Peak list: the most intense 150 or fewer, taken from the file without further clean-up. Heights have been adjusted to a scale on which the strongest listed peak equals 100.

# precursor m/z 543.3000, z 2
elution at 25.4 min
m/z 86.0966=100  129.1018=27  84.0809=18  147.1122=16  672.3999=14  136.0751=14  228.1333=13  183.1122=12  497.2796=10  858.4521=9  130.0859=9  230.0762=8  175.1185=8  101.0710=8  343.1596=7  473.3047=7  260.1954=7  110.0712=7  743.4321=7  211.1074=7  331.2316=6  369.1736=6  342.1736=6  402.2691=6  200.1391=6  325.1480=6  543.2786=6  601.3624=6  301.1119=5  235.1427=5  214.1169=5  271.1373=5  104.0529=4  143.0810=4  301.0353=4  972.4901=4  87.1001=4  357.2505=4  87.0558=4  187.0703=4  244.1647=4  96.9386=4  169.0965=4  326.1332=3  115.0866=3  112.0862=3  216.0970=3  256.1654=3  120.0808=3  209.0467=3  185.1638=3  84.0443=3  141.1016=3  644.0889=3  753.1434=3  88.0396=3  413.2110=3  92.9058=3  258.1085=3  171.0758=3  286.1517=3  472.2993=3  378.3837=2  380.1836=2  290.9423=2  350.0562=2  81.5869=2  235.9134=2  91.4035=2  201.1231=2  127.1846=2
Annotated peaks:
- immonium Q-NH3, 84.0443
- immonium K-NH3, 84.0809
- immonium L/I, 86.0966
- immonium N, 87.0558
- immonium L/I+i, 87.1001
- immonium D, 88.0396
- immonium Q, 101.0710
- internal AA-CO, 115.0866
- y1-H2O, 129.1018
- y1-NH3, 130.0859
- internal AA, 143.0810
- y1, 147.1122
- internal DA, 187.0703
- a2, 200.1391
- b2-NH3, 211.1074
- internal AAA, 214.1169
- b2, 228.1333
- internal ND, 230.0762
- internal AAL, 256.1654
- internal DAA, 258.1085
- y2, 260.1954
- internal AAQ, 271.1373
- internal NDA, 301.1119
- b3-H2O, 325.1480
- b3-NH3, 326.1332
- y3, 331.2316
- internal AAQA, 342.1736
- b3, 343.1596
- y4, 402.2691
- y5, 473.3047
- y6, 601.3624
- y7, 672.3999
- y8, 743.4321
Putative peptide: LNDAAQAAALK [99%]
Modified residues: none
Precursor mass error: -2.0 ppm
Share of listed intensity explained: 67%
Bonds covered: 9 of 10
Protein: Zinc-ribbon domain-containing protein (NITMOv2_0398, A0A0K2G7I2)
Species: Nitrospira moscoviensis
Residues the ladder does not order: L1-N2

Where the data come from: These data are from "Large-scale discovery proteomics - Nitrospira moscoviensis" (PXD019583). The biological material was derived from Nitrospira moscoviensis. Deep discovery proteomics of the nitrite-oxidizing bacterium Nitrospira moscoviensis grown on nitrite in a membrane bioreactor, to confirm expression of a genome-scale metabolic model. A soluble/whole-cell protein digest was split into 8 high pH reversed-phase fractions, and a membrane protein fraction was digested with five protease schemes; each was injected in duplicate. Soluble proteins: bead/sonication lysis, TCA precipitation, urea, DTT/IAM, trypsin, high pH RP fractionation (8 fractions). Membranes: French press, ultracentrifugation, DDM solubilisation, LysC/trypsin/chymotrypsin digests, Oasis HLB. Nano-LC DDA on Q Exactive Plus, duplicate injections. Experimental condition: run type: fraction series; strain: M-1; genome: NZ_CP011801.1; material: cells; medium: NOB mineral salts medium with nitrite; setting: membrane bioreactor, steady state; extract: soluble protein fraction, high pH reversed-phase fractionated; fraction: high pH fraction 3. The proteins had been digested by trypsin.